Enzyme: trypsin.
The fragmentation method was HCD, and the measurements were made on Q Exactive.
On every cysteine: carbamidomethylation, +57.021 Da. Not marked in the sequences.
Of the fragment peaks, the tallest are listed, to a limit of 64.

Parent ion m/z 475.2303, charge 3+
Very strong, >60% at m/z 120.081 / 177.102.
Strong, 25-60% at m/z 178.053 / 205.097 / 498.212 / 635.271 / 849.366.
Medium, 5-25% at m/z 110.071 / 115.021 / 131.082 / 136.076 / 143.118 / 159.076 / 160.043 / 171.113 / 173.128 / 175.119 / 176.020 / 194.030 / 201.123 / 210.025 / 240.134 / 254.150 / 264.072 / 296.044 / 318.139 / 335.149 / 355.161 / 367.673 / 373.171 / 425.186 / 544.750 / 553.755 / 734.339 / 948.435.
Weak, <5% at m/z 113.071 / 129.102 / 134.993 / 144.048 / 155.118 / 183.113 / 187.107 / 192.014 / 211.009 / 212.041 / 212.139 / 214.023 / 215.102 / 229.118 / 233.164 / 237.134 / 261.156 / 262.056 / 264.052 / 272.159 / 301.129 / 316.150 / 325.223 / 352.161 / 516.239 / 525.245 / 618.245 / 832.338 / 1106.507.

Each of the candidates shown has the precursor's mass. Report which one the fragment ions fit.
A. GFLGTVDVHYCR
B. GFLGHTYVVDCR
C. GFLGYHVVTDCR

A, peptide GFLGTVDVHYCR. Matching the b and y ions to the spectrum gives 14 for A, 6 for B and 6 for C.

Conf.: high, 99%
Assigned peaks:
| m/z | ion |
|---|---|
| 175.119 | y1 |
| 335.149 | y2 |
| 498.212 | y3 |
| 635.271 | y4 |
| 318.139 | y4^2 |
| 734.339 | y5 |
| 367.673 | y5^2 |
| 849.366 | y6 |
| 425.186 | y6^2 |
| 948.435 | y7 |
| 525.245 | y8^2 |
| 1106.507 | y9 |
| 553.755 | y9^2 |
| 205.097 | b2 |
| 618.245 | y4-NH3 |
| 832.338 | y6-NH3 |
| 516.239 | y8-H2O^2 |
| 544.750 | y9-H2O^2 |
| 177.102 | a2 |
| 131.082 | int(GT-CO) |
| 143.118 | int(LG-CO) |
| 159.076 | int(GT) |
| 171.113 | int(LG) |
| 173.128 | int(TV-CO) |
| 183.113 | int(TV-H2O) |
| 187.107 | int(VD-CO) |
| 201.123 | int(TV) |
| 215.102 | int(VD) |
| 237.134 | int(VH) |
| 254.150 | int(LGT-H2O) |
| 272.159 | int(LGT) |
| 301.129 | int(HY) |
| 316.150 | int(TVD) |
| 352.161 | int(DVH) |
| 373.171 | int(GTVD) |
| 110.071 | Imm-H |
| 120.081 | Imm-F |
| 136.076 | Imm-Y |